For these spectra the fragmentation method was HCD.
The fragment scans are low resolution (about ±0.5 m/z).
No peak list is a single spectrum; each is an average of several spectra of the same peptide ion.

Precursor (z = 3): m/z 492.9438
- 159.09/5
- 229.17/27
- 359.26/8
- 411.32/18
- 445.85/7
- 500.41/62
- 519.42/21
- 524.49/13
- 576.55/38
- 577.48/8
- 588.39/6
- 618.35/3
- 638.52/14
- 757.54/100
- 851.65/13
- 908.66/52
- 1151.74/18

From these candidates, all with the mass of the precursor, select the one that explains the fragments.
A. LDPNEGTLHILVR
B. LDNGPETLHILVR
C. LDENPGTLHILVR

A
b and y ions with a match: 7 for A, 3 for B and 4 for C.

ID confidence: 99%
Fragment assignments: 500.41 y4 | 908.66 y8 | 576.55 y10^2 | 229.17 b2 | 519.42 y9^2 | 411.32 y11-H2O^3 or y11-NH3^3 | 1151.74 y10 | 851.65 y7 | 445.85 y8-H2O^2